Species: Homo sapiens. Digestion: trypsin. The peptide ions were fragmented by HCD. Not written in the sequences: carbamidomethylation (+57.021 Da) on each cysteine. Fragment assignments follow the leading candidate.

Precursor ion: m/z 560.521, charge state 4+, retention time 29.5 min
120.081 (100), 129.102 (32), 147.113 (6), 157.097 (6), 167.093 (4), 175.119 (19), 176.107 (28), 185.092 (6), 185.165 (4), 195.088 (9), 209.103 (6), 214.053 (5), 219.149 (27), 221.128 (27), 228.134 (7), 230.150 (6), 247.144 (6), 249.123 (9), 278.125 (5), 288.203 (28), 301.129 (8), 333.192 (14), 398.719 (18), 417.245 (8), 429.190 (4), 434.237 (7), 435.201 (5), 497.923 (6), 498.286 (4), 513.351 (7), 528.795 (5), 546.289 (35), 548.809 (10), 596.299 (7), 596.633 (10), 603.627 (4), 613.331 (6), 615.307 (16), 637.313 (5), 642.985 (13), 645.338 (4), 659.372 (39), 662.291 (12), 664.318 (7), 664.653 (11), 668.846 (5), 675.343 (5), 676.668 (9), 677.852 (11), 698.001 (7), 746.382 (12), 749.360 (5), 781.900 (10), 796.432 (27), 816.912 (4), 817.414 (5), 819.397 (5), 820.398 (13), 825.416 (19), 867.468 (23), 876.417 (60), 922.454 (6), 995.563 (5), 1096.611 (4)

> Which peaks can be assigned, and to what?
175.12	y1
288.20	y2
417.25	y3
546.29	y4
659.37	y5
796.43	y6
398.72	y6++
867.47	y7
434.24	y7++
995.56	y8
498.29	y8++
1096.61	y9
548.81	y9++
613.33	y10++
677.85	y11++
746.38	y12++
497.92	y12+++
781.90	y13++
825.42	y14++
596.30	y15+++
922.45	y16++
615.31	y16+++
664.32	y17+++
698.00	y18+++
249.12	b2
668.85	y11-H2O++
221.13	a2
167.09	int(GH-CO)
195.09	int(GH)
209.10	int(AH)
230.15	int(TK)
120.08	Imm-F
596.63	y15+++ 13C
664.65	y17+++ 13C

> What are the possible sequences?
FTM[+15.9949]GHSAHEETKAHIEELR [very strong, 99%]